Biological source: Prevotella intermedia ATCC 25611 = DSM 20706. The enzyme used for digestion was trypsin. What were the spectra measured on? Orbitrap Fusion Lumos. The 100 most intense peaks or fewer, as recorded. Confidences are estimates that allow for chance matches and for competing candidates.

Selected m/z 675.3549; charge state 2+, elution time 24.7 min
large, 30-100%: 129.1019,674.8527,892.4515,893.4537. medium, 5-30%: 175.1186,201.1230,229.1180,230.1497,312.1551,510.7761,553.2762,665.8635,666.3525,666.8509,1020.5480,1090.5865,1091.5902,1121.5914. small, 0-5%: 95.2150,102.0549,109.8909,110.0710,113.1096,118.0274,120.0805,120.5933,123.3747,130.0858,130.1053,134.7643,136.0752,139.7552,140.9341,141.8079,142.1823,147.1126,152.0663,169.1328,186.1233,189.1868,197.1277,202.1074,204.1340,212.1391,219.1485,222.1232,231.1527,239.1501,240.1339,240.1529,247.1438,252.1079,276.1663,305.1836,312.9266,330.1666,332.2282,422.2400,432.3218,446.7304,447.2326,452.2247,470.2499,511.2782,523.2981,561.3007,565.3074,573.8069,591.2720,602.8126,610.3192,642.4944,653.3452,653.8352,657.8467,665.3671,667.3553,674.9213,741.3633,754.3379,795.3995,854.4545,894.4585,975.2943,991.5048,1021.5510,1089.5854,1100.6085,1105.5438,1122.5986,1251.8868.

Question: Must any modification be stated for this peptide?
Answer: No modification to report.

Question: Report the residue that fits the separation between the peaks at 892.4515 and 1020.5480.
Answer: Subtraction gives 128.0965, which matches the residue mass of lysine (K) (128.0950).

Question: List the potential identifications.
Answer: EVTKPETINYR
Chance of being right: 99%

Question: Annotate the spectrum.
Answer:
- a1, 102.0549
- imm(Y), 136.0752
- y1, 175.1186
- a2, 201.1230
- internal TK-H2O, 212.1391
- b2, 229.1180
- internal TK, 230.1497
- internal TK isotope, 231.1527
- b3-H2O, 312.1551
- b3, 330.1666
- y7^2, 446.7304
- y7^2 isotope, 447.2326
- y3, 452.2247
- y8^2, 510.7761
- y8^2 isotope, 511.2782
- y9^2, 561.3007
- y4, 565.3074
- y5, 666.3525
- y5 isotope, 667.3553
- y6, 795.3995
- y7, 892.4515
- y7 isotope, 893.4537
- y7 2nd isotope, 894.4585
- y8, 1020.5480
- y8 isotope, 1021.5510
- y9, 1121.5914
- y9 isotope, 1122.5986